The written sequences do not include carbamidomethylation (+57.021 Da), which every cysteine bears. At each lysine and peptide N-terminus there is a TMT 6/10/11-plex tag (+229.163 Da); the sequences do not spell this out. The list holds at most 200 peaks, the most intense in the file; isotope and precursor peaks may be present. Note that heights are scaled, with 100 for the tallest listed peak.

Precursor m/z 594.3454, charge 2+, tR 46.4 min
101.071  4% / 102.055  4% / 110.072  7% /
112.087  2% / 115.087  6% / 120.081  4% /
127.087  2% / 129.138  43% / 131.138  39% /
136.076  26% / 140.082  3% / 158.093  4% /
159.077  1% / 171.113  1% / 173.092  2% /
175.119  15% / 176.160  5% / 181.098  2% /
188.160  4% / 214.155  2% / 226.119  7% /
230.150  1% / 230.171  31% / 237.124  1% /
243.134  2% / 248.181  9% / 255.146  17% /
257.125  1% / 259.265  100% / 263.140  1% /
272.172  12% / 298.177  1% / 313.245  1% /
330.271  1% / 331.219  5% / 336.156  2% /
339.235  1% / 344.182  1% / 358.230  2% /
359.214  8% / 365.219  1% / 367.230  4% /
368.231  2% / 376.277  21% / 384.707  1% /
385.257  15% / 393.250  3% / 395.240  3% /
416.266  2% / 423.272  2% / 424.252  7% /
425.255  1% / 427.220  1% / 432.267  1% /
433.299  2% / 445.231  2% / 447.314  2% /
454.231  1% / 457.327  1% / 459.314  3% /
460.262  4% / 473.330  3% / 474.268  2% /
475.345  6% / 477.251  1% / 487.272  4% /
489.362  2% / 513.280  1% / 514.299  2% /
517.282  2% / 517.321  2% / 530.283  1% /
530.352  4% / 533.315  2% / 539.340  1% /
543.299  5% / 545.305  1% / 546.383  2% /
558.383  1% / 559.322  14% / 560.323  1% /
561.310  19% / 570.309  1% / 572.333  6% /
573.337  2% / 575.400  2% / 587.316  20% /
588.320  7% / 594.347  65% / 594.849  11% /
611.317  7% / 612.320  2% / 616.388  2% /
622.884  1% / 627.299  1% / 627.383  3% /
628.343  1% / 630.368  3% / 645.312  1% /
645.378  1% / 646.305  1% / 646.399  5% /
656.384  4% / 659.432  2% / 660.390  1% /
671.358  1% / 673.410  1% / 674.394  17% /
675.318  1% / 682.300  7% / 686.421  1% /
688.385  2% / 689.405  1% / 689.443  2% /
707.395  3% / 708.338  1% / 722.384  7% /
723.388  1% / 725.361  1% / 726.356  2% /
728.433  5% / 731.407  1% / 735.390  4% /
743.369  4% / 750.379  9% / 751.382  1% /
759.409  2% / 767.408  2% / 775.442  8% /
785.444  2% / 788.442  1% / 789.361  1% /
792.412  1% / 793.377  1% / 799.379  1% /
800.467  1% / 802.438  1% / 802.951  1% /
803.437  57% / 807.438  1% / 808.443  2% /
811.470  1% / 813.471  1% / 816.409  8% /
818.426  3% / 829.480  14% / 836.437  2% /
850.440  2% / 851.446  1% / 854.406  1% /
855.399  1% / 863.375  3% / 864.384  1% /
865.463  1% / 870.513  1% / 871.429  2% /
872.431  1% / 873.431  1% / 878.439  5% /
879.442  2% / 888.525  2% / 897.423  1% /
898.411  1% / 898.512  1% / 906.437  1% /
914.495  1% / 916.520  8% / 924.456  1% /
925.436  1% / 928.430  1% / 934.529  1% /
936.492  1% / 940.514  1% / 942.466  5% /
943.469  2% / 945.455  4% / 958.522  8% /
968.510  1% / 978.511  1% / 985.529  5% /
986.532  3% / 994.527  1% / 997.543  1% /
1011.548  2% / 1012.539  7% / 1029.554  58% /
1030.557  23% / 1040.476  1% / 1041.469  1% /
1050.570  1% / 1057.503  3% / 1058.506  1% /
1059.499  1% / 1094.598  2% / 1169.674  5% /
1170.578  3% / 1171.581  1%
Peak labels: 175.119 is y1; 272.172 is y2; 385.257 is y3; 514.299 is y4; 627.383 is y5; 728.433 is y6; 829.480 is y7; 359.214 is b1; 460.262 is b2; 561.310 is b3; 674.394 is b4; 803.437 is b5; 916.520 is b6; 158.093 is y1-NH3; 255.146 is y2-NH3; 811.470 is y7-H2O; 543.299 is b3-H2O; 656.384 is b4-H2O; 898.512 is b6-H2O; 331.219 is a1; 432.267 is a2; 533.315 is a3; 646.399 is a4; 775.442 is a5; 888.525 is a6; 594.347 is precursor^2+; 344.182 is internal TIE; 445.231 is internal TTIE; 102.055 is imm. E; 112.087 is imm. R-NH3; 230.171 is whole tag; 129.138 is reporter ion; 131.138 is reporter ion; 594.849 is precursor^2+ isotope
Likeliest peptide: ETTIEIPR
How sure: 0.99
Runners-up: n/a
Mass error: +0.2 ppm
Matched intensity: 42%
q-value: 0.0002
Source protein: Chaperone protein DnaJ (dnaJ, P17631)
Protein positions: 134-141
Order not shown by the fragments: none

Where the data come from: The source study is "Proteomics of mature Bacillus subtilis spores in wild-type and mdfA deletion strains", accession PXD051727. In terms of species, the sample is from Bacillus subtilis PY79. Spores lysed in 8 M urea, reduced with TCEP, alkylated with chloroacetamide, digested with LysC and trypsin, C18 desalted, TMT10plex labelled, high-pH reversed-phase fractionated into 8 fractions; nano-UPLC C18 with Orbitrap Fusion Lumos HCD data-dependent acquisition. Sample details: strain: PY79; material: mature spores; extract: high pH reversed-phase peptide fraction; fraction: 2. Protein digestion was performed with trypsin.